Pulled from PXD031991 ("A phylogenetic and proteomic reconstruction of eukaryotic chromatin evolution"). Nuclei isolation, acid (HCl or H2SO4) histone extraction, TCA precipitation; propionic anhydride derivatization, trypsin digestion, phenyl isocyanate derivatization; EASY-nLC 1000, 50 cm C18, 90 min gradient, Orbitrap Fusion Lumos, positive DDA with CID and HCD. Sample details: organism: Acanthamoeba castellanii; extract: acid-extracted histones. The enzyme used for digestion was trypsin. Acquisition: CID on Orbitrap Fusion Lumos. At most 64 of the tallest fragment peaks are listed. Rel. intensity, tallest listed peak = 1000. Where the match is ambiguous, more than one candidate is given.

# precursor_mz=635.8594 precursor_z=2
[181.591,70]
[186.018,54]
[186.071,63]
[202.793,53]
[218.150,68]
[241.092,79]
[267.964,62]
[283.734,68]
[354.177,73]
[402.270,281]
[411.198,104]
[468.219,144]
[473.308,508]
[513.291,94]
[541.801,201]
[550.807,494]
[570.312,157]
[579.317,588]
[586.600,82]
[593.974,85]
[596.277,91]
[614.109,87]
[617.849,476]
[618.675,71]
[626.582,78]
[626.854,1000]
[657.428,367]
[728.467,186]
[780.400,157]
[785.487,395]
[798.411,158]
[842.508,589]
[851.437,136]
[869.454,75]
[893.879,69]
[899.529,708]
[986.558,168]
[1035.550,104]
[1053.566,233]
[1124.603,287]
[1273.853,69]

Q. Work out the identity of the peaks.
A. 218.150 is y2, 402.270 is y3, 473.308 is y4, 657.428 is y5, 728.467 is y6, 785.487 is y7, 842.508 is y8, 899.529 is y9, 986.558 is y10, 550.807 is y12²⁺, 579.317 is y13²⁺, 798.411 is b10, 869.454 is b11, 1053.566 is b12, 1124.603 is b13, 513.291 is y11-H2O²⁺, 541.801 is y12-H2O²⁺, 570.312 is y13-H2O²⁺, 354.177 is b5-H2O, 411.198 is b6-H2O, 468.219 is b7-H2O, 596.277 is b9-H2O, 780.400 is b10-H2O, 851.437 is b11-H2O, 1035.550 is b12-H2O, 626.854 is prec-H2O²⁺

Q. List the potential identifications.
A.
  IGGGSGGGAK[Propionyl]AK[Propionyl]AK, probability 0.85